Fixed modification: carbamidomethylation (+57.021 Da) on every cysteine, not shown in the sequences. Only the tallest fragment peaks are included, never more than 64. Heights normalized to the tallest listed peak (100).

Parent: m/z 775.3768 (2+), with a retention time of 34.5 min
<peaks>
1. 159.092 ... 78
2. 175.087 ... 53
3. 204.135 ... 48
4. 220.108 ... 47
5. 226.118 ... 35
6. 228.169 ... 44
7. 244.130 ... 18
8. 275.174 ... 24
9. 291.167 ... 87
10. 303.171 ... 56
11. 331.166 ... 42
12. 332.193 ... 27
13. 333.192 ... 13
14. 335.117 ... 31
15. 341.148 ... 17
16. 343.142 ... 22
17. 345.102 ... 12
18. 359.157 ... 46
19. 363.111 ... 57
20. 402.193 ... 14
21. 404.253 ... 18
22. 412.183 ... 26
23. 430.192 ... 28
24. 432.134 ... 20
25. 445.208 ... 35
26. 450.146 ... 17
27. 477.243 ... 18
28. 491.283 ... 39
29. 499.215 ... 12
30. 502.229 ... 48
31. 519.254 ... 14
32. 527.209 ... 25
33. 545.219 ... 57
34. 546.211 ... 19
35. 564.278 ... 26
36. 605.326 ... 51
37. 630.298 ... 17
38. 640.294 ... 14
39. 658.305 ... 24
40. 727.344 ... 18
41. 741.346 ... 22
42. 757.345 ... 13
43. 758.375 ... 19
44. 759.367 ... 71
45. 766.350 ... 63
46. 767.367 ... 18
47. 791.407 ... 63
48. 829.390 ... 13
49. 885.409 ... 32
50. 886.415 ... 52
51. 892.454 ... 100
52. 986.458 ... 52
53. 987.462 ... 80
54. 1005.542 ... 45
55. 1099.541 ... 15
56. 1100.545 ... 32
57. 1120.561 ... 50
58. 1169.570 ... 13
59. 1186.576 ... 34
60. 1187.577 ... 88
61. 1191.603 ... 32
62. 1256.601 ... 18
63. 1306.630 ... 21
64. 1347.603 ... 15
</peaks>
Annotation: {"204.135": "y2", "291.167": "y3", "404.253": "y4", "491.283": "y5", "605.326": "y6", "791.407": "y7", "892.454": "y8", "1005.542": "y9", "1120.561": "y10", "1191.603": "y11", "1306.630": "y12", "244.130": "b2", "359.157": "b3", "430.192": "b4", "545.219": "b5", "658.305": "b6", "630.298": "b11^2", "226.118": "b2-H2O", "341.148": "b3-H2O", "412.183": "b4-H2O", "527.209": "b5-H2O", "640.294": "b6-H2O", "741.346": "b7-H2O", "331.166": "a3", "159.092": "W immonium"}
Call: [Formyl]-KSDADLTWNSLSGK
Probability correct: 0.90
Not ruled out: none found
Modifications: formylation on the N-terminus
Formula: C66H104N18O25
Mass error: -1.9 ppm
Cleavages seen: 11 of 13
Protein match: Lactotransferrin (LTF, O77811)
Location: 447-460
Taxon: Equus caballus
Stretches of unproven order: K1-S2, G13-K14

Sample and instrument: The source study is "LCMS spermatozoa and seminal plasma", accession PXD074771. Sampled organism(s): Equus caballus. Ejaculates separated into seminal plasma and sperm pellet; proteins digested and analysed by Vanquish nanoLC with Orbitrap Exploris 240 in DDA mode; Sequest HT search against horse UniProt proteome, 1% FDR. Sample details: material: spermatozoa (semen pellet). Protease for the digest: trypsin. Fragmentation: HCD.